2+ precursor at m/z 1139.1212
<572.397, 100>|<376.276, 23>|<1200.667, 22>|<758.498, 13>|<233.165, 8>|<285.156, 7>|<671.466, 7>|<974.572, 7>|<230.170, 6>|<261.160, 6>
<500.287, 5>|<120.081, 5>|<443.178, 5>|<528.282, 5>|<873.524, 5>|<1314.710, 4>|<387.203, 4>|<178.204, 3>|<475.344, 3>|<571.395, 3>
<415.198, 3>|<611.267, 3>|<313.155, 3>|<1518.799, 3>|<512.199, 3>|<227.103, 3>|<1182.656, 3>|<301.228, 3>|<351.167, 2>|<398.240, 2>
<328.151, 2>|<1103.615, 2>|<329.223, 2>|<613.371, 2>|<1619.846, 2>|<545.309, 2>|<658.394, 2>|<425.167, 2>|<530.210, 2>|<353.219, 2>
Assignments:
376.276  y1 +K[+229.1629]
475.344  y2 +V
572.397  y3 +P
671.466  y4 +V
758.498  y5 +S
873.524  y6 +D
974.572  y7 +T
1103.615  y8 +E
1200.667  y9 +P
1314.710  y10 +N
1518.799  y12 +GF
1619.846  y13 +T
261.160  b2 +FL
545.309  b5 +LGN
658.394  b6 +L
1182.656  y9-H2O
528.282  b5-NH3
233.165  a2
227.103  internal PE
285.156  internal LGN
328.151  internal PET
398.240  internal LLGN
443.178  internal PETD
530.210  internal PETDS
120.081  immonium F
230.170  whole tag
Peptide: FLLGNLTGFNPETDSVPVK[+229.1629] - 99%
Modifications: a TMT 6/10/11-plex tag on K19 | Calculated monoisotopic mass: 2276.2255 Da | Precursor mass error: +1.0 ppm | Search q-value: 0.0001 | Order not fixed by the main ion series: F1-L2, L3-N5, G8-F9

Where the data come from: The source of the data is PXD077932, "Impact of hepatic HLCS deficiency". The sample was sourced from Mus musculus. The sample: run type: fraction series; material: liver; genotype: Hlcs floxed; time: 24 h fasted; tmt mix: eGFP-injected control and iCre-injected Hlcs liver knockout; fraction: 9. Digestion protease: trypsin. Acquisition details: instrument Orbitrap Fusion Lumos, fragmentation HCD.